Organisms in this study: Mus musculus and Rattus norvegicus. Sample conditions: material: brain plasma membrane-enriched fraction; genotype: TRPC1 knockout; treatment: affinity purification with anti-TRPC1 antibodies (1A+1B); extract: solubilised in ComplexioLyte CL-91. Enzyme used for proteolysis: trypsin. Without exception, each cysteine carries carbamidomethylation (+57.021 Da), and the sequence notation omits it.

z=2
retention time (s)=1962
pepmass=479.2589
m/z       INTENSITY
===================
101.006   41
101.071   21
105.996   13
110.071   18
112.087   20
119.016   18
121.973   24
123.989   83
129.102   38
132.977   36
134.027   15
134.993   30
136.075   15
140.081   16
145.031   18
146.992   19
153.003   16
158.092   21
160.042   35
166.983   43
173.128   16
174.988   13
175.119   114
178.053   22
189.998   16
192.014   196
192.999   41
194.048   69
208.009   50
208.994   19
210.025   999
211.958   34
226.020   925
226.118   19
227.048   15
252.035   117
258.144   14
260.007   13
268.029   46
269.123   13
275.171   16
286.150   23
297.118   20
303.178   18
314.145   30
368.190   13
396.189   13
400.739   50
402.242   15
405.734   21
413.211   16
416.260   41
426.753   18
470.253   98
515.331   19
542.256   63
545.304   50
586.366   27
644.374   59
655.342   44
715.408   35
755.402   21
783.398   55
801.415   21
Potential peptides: {"[Formyl]-ERVELQR": "moderate, 75%"}
Observed mass: 956.503 Da
Fragment assignments: 175.119 is y1; 303.178 is y2; 416.260 is y3; 545.304 is y4; 644.374 is y5; 400.739 is y6^2+; 314.145 is b2; 413.211 is b3; 542.256 is b4; 655.342 is b5; 783.398 is b6; 158.092 is y1-17; 297.118 is b2-17; 396.189 is b3-17; 286.150 is a2; 755.402 is a6; 470.253 is precursor-18^2+; 101.071 is immonium Q; 112.087 is immonium R-17